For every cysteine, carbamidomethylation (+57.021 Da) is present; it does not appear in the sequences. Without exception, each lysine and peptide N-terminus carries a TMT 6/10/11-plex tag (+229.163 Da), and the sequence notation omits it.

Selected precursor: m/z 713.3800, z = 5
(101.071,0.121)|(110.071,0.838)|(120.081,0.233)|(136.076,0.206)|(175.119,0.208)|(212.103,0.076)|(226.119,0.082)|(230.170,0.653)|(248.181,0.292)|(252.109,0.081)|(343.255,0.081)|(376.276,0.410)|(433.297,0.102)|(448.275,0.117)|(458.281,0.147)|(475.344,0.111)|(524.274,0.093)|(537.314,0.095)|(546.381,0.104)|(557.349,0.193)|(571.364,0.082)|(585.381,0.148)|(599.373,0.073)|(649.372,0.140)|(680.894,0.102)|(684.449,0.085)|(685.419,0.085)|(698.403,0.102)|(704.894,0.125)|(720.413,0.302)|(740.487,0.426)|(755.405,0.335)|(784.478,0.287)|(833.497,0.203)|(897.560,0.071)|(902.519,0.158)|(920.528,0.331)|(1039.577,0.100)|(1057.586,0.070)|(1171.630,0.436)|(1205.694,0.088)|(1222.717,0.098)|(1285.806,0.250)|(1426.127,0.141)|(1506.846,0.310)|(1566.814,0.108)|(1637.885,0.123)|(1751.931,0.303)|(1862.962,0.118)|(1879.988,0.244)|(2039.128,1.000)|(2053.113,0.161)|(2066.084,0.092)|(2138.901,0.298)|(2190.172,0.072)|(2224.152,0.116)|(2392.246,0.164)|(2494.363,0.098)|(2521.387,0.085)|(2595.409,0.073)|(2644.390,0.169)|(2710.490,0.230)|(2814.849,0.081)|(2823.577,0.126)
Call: no confident match
Precursor neutral mass: 3561.864 Da

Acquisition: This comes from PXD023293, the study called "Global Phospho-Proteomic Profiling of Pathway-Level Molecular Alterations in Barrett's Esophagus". organism=Homo sapiens. The protease used was trypsin. The mass spectrometer was Q Exactive HF-X. Fragment m/z values are singly charged equivalents where a charge could be assigned, and as recorded otherwise.